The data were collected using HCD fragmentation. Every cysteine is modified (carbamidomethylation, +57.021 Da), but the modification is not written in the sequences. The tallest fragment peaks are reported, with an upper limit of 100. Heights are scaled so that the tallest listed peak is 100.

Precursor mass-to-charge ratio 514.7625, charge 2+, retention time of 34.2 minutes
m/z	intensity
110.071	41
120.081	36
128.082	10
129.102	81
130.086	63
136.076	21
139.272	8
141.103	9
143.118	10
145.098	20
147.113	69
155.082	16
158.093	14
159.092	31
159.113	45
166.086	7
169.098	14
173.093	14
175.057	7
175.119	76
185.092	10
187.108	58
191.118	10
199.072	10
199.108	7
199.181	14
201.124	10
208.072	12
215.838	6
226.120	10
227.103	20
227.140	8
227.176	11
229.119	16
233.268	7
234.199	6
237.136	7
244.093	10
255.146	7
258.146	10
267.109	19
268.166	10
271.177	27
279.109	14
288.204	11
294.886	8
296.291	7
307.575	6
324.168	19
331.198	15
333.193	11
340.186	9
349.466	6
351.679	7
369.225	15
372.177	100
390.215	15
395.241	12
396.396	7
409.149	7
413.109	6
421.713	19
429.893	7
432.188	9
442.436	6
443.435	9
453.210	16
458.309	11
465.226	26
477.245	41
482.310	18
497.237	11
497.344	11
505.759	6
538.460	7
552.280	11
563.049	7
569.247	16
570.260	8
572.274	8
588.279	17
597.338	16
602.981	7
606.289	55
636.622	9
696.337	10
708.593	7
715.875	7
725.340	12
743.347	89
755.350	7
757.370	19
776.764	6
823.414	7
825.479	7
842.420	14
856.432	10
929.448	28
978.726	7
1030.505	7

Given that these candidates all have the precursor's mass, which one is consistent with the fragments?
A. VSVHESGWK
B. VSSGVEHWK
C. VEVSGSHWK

Candidate A: VSVHESGWK. Ion types: b and y; matched: 14 for A, 8 for B and 6 for C.

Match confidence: high
Ions assigned: {"147.113": "y1 +K", "333.193": "y2 +W", "390.215": "y3 +G", "477.245": "y4 +S", "606.289": "y5 +E", "743.347": "y6 +H", "372.177": "y6^2", "842.420": "y7 +V", "421.713": "y7^2", "929.448": "y8 +S", "465.226": "y8^2", "187.108": "b2 +VS", "552.280": "b5 +VHE", "696.337": "b7 +SG", "129.102": "y1-H2O", "130.086": "y1-NH3", "588.279": "y5-H2O", "725.340": "y6-H2O", "169.098": "b2-H2O", "268.166": "b3-H2O", "159.113": "a2", "505.759": "p-H2O^2", "237.136": "internal-VH", "267.109": "internal-HE", "324.168": "internal-SVH", "453.210": "internal-SVHE", "110.071": "imm H", "159.092": "imm W"}